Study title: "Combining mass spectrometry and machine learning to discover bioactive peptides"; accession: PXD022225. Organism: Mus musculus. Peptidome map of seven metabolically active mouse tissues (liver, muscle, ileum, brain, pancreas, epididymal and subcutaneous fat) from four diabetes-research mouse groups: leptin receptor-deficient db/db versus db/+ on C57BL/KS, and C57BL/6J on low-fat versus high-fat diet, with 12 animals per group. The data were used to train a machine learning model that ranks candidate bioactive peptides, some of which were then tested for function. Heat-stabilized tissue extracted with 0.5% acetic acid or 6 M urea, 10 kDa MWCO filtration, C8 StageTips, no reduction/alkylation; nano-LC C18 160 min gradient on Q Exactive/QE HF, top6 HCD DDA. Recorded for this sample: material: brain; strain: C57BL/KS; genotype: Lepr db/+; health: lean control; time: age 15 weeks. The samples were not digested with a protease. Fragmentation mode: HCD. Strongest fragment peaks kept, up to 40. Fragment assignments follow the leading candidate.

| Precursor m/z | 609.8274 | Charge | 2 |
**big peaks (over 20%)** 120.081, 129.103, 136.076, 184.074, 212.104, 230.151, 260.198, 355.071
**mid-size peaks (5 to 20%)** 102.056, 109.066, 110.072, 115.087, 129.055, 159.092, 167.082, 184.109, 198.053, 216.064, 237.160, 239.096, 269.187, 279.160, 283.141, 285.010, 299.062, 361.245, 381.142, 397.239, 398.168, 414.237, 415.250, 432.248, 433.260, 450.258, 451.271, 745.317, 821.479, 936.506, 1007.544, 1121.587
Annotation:
- y2 +KL, 260.198
- y3 +T, 361.245
- y7, 821.479
- y8 +D, 936.506
- y9 +A, 1007.544
- y10 +N, 1121.587
- b2 +PN, 212.104
- b3 +A, 283.141
- b4 +D, 398.168
- b7 +FAE, 745.317
- b4-NH3, 381.142
- a2, 184.109
- imm E, 102.056
- imm F, 120.081
Assignment: PNADFAEITKL
Confidence in the match: 0.99
Alternatives: none
Modifications: none
Matched intensity: 33%
Bonds covered: 7 of 10
Precursor neutral mass: 1217.640 Da
Order taken from the database: F5-E7, K10-L11